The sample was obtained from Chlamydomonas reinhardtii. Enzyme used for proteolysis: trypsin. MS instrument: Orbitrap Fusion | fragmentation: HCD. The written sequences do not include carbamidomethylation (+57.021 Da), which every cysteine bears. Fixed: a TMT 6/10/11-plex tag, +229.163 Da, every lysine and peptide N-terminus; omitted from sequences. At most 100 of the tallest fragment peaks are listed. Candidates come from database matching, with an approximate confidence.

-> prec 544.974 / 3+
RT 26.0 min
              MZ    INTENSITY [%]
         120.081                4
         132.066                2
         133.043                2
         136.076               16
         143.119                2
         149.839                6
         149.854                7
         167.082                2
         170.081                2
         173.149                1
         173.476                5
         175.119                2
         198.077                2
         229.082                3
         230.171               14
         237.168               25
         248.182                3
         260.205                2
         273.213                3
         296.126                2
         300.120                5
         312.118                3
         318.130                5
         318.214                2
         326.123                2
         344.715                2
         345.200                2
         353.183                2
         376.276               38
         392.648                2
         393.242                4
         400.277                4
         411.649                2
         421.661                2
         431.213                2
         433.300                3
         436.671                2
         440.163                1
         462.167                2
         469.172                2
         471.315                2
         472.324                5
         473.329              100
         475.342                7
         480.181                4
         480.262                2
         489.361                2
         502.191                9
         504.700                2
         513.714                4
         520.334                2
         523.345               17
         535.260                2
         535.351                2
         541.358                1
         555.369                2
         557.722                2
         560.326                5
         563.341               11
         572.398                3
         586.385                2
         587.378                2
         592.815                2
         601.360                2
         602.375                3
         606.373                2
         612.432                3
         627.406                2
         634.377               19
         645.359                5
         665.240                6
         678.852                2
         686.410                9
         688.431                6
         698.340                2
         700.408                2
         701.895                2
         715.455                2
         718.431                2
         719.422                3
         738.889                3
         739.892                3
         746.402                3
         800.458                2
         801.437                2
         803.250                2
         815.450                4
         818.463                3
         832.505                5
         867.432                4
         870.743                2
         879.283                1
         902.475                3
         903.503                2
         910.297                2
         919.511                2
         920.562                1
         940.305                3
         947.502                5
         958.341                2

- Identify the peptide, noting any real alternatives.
  1. AVYAPSEYFK: almost certain, 99%

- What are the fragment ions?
  376.276 = y1+, 523.345 = y2+, 686.410 = y3+, 815.450 = y4+, 902.475 = y5+, 400.277 = b2+, 563.341 = b3+, 634.377 = b4+, 818.463 = b6+, 947.502 = b7+, 800.458 = b6-H2O+, 273.213 = a1+, 919.511 = a7+, 120.081 = F immonium, 136.076 = Y immonium, 230.171 = cleaved tag

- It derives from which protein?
  Uncharacterized protein (CHLRE_03g157700v5, A8J7H8), residues 12 to 21.